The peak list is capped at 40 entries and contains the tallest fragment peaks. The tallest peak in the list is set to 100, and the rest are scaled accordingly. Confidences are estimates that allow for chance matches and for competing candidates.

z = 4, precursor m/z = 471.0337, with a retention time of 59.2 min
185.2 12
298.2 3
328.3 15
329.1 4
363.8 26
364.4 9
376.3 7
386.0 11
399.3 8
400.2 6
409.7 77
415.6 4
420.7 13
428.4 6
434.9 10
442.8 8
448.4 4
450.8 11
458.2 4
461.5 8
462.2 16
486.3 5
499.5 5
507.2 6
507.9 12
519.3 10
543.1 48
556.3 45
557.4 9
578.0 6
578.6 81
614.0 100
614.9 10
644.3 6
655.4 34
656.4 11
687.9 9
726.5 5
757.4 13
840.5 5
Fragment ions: 614.0 y9 2+ | 578.6 y8 2+ | 409.7 y9 3+ | 556.3 b4 | 655.4 b5 | 363.8 b6 2+ | 328.3 b5 2+ | 386.0 y8 3+ | 656.4 b5 isotope | 557.4 b4 isotope | 442.8 y10 3+ | 428.4 b2 | 726.5 b6 | 499.5 b3
Call: [TMT6plex]-VVAGVATALGHK[TMT6plex]YH [almost certain]
Modifications: a TMT 6/10/11-plex tag on the N-terminus and a TMT 6/10/11-plex tag on K12
Elemental formula: C81[13C]8H143N21[15N]2O21
Calculated mass: 1880.1038 Da
Explained intensity: 64%
Protein's organism: Mus musculus
Observed mass: 1880.106 Da
Stretches of unproven order: V1-V2, T7-H14

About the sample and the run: Organisms in this study: Homo sapiens and Mus musculus. Recorded for this sample: material: sorted blood reticulocytes; method: TMT multiplexed, SPS-MS3 with FAIMS; fraction: BPRP fraction 04. The protein sample was treated with trypsin for digestion. Method used for fragmentation: CID. Expect fragment mass errors of up to 0.5 m/z.